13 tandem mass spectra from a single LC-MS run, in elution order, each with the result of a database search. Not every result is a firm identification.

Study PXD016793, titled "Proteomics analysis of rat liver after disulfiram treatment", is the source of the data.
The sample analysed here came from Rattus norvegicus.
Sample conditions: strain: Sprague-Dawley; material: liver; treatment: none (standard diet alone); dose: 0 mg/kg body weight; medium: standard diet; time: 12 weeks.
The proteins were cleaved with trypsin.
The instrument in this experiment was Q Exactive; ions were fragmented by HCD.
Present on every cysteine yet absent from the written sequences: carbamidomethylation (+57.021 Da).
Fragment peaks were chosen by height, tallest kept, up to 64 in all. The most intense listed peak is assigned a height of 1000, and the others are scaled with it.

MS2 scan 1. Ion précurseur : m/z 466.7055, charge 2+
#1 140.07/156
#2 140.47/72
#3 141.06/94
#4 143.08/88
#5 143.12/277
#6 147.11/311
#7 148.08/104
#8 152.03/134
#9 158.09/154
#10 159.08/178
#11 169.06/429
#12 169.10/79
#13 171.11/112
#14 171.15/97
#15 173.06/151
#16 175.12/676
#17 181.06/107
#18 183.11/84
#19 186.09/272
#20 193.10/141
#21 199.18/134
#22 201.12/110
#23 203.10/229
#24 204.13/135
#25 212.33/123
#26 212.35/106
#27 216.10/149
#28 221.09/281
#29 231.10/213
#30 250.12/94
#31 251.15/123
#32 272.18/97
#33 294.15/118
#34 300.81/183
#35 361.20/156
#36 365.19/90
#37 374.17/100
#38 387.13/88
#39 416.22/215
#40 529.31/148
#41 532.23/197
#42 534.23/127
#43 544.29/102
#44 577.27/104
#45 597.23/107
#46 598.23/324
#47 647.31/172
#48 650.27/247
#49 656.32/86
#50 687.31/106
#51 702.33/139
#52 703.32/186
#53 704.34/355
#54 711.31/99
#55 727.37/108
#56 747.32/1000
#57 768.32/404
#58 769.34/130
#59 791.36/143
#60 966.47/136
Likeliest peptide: GQPCEWR (0.45)
Fragment matches: 158.09 [a2], 169.06 [b2-NH3], 175.12 [y1], 186.09 [b2], 361.20 [y2], 374.17 [y5++], 387.13 [int(PCE)], 650.27 [y4], 747.32 [y5]

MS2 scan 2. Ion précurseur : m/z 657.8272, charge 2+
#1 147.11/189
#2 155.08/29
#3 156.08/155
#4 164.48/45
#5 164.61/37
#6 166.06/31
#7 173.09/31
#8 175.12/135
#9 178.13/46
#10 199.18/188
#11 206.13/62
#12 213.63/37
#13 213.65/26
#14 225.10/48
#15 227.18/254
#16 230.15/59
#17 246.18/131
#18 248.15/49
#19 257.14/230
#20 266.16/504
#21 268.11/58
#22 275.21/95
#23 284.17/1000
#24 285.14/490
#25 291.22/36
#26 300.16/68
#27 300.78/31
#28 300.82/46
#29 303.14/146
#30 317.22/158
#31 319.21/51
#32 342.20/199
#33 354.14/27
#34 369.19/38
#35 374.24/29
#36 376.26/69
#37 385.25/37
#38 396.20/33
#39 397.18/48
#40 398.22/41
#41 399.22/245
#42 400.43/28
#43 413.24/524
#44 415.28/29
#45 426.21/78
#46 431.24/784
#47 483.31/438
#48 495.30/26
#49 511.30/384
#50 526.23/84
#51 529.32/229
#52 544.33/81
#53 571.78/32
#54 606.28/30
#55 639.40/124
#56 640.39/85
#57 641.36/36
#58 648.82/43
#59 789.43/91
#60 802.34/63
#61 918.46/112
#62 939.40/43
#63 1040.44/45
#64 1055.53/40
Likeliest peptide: no confident match

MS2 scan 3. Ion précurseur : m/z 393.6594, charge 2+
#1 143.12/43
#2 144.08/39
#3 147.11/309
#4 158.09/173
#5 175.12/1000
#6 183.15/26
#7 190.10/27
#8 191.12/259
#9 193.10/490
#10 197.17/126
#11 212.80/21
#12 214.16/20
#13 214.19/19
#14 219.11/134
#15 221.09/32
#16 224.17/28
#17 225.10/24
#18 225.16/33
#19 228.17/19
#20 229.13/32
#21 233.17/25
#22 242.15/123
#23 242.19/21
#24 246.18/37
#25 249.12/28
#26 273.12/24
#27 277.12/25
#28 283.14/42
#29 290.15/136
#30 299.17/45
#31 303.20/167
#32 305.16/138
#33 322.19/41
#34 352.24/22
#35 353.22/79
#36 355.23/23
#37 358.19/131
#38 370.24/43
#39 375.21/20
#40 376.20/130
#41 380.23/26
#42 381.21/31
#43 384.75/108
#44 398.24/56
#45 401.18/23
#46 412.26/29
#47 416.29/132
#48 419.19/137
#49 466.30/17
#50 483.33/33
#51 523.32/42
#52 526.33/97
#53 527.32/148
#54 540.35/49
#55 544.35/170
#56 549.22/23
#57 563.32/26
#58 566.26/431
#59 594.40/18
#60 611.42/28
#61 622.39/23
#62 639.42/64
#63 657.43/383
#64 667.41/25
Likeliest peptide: no reliable match
Several fragments fit a peptide of similar m/z: KLQIGVK/2 at m/z 393.27, with 147.11 [y1], 242.19 [b2], 246.18 [y2], 303.20 [y3], 370.24 [b3], 416.29 [y4], 483.33 [b4], 540.35 [b5], 544.35 [y5], 639.42 [b6], 657.43 [y6]

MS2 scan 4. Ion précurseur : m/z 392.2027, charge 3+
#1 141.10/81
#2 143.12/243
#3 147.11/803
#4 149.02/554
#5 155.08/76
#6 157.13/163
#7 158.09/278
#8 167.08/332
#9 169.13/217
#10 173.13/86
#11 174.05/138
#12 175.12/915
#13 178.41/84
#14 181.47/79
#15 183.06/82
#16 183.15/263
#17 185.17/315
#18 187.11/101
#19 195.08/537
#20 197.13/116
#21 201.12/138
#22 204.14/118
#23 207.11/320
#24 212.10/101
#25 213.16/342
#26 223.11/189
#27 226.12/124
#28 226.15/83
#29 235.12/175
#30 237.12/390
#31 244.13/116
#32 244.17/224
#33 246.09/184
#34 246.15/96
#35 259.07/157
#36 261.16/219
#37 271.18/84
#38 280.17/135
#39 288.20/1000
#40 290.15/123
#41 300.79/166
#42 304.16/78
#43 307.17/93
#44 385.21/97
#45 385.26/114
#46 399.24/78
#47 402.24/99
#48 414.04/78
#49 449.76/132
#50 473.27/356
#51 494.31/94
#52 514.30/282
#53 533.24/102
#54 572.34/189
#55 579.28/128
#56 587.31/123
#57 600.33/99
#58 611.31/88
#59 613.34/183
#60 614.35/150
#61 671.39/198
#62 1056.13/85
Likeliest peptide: no reliable match

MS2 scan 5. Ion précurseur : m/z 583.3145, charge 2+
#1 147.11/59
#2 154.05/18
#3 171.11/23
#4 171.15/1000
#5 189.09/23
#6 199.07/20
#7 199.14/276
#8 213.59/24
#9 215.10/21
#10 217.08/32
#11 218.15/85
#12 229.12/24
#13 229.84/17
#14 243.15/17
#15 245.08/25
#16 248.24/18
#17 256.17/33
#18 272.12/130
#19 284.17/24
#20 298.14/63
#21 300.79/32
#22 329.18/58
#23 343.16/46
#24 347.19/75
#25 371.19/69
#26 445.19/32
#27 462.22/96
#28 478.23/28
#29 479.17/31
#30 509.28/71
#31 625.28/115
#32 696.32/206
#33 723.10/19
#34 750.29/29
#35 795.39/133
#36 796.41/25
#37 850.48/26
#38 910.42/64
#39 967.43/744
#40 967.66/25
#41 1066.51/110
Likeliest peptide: LRTLGYDEAK (0.95)
Molecular formula: C51H84N14O17; Monoisotopic mass: 1164.6139 Da; Protein's organism: Rattus norvegicus; Residues the ladder does not order: L1-T3, L4-G5
Fragment matches: 147.11 [y1], 218.15 [y2], 329.18 [y3-H2O], 347.19 [y3], 445.19 [y4-NH3], 462.22 [y4], 625.28 [y5], 795.39 [y7]

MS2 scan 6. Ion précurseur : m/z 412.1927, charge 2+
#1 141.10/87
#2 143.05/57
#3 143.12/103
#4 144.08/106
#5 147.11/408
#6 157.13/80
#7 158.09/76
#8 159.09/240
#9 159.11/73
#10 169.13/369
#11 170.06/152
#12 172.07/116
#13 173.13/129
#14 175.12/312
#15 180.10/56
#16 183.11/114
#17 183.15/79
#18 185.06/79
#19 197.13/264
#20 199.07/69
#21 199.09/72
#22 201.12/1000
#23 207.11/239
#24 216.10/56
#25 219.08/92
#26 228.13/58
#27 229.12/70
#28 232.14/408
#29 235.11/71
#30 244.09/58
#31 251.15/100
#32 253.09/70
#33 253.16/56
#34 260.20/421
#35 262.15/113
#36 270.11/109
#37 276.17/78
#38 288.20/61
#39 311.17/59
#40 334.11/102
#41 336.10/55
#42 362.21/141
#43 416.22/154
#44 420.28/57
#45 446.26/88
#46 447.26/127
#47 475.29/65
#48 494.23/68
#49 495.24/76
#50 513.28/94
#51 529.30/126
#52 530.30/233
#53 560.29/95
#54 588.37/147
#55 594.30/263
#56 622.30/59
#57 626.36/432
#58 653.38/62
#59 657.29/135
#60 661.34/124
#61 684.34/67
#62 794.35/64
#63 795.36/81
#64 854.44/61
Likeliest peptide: no peptide assigned

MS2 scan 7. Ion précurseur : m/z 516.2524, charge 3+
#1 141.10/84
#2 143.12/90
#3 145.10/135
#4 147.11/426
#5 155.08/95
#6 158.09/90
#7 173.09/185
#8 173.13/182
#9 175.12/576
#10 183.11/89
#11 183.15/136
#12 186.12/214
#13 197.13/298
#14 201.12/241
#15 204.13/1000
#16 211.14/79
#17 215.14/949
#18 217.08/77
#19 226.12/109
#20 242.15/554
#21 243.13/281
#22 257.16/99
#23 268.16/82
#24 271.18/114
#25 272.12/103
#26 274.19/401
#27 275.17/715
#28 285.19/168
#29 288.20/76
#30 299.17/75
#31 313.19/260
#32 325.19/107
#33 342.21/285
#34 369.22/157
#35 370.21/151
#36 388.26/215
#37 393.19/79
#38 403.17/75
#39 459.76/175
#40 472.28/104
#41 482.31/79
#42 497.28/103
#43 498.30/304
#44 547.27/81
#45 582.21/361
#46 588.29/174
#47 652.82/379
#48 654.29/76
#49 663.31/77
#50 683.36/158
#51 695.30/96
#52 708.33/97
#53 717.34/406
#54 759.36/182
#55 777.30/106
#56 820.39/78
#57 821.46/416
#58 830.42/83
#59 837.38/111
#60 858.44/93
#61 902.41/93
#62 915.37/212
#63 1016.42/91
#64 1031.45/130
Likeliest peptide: LEEVREQMEEVR (0.75)
Fragment matches: 158.09 [y1-NH3], 175.12 [y1], 215.14 [a2], 243.13 [b2], 257.16 [y2-NH3], 274.19 [y2], 588.29 [y9++], 652.82 [y10++], 663.31 [y5], 708.33 [y11-H2O++], 717.34 [y11++], 902.41 [y7-H2O]

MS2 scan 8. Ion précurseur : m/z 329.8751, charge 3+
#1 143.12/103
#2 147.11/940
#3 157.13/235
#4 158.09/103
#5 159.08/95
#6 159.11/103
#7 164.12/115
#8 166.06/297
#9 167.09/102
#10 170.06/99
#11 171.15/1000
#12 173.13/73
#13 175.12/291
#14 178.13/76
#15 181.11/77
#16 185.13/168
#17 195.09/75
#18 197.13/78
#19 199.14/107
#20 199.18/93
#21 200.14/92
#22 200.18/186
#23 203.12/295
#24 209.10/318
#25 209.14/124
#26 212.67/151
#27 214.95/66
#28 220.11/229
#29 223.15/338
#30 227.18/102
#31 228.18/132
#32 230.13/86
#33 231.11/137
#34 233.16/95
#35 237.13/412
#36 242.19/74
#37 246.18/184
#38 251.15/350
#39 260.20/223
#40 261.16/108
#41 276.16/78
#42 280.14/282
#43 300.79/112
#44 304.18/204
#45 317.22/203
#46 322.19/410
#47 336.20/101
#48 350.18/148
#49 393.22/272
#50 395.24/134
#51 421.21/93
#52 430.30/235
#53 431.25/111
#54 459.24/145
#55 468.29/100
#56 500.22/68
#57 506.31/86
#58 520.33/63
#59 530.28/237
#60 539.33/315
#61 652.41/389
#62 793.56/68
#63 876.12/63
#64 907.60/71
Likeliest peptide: SKWRLAVK (0.40)
Fragment matches: 147.11 [y1], 159.11 [y3++], 246.18 [y2], 317.22 [y3], 336.20 [b5++], 430.30 [y4]

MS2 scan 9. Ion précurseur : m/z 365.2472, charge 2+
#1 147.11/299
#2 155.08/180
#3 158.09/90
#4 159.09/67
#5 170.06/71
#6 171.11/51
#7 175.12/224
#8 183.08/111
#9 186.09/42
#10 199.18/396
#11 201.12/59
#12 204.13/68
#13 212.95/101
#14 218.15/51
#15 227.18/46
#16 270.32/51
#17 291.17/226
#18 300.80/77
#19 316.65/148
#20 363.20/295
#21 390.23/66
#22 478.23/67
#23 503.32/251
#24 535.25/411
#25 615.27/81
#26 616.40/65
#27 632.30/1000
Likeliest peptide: ILVLSGK (0.45); alternatively LILVSGK (0.35)
Fragment matches (top candidate): 147.11 [y1], 199.18 [a2], 204.13 [y2], 227.18 [b2], 291.17 [y3], 503.32 [y5], 616.40 [y6]

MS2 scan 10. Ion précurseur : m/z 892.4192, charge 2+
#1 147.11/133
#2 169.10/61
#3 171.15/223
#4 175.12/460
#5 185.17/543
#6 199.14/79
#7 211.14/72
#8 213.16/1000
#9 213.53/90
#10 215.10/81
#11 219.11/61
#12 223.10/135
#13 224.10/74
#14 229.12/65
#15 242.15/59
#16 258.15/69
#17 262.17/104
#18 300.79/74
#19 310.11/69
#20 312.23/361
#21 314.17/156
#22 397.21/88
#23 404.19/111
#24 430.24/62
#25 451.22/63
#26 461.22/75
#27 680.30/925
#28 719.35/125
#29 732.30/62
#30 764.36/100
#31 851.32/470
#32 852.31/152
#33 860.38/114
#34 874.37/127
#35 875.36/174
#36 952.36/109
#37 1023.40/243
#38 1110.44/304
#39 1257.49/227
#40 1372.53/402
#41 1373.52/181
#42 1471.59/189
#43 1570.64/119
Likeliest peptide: unidentified

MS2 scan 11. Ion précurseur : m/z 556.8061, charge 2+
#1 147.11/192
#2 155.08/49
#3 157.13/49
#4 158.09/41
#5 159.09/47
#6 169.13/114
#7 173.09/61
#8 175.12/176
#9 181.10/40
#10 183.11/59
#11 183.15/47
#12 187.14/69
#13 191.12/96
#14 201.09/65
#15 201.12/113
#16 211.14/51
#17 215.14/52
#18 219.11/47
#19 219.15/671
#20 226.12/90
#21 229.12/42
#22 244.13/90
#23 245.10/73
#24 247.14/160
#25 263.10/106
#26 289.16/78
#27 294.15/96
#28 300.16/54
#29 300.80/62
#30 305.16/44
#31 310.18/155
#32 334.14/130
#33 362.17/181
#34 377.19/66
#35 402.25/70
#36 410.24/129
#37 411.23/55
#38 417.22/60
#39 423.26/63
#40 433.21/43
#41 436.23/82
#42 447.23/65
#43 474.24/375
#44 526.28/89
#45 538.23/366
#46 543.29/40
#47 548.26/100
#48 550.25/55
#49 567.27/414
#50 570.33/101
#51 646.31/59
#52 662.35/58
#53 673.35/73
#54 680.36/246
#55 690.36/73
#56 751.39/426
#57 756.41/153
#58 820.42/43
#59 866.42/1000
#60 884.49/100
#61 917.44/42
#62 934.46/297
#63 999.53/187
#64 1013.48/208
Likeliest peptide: no peptide assigned
Several fragments fit a peptide of similar m/z: VFDAIMNFR/2 at m/z 556.78, with 175.12 [y1], 247.14 [b2], 362.17 [b3], 433.21 [b4], 436.23 [y3], 567.27 [y4], 680.36 [y5], 751.39 [y6], 866.42 [y7], 1013.48 [y8]

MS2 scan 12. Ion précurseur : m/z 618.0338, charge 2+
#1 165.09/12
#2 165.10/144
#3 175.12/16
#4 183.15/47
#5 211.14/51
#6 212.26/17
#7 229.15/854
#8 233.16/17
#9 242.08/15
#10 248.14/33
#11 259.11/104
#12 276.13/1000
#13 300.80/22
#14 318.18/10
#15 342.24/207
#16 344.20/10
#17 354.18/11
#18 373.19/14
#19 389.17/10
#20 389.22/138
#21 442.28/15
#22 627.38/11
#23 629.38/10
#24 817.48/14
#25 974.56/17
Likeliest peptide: unidentified

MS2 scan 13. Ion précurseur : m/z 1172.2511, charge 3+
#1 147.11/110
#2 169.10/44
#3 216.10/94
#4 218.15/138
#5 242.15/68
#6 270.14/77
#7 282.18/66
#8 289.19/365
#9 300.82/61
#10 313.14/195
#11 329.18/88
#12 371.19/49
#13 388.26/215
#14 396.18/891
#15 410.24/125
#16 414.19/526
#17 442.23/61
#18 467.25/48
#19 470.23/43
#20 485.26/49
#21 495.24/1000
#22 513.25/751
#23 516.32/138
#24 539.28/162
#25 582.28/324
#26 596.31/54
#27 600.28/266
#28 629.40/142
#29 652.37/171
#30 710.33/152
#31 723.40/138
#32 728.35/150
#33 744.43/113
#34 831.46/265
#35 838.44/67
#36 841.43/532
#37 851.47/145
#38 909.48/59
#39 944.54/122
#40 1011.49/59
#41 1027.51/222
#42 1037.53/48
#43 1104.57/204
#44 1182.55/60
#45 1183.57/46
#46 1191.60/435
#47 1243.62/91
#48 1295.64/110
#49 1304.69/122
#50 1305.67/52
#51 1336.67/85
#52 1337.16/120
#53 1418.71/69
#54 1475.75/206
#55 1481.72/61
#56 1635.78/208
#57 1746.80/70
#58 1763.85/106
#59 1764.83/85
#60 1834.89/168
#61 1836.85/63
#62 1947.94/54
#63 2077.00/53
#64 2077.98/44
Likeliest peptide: not identified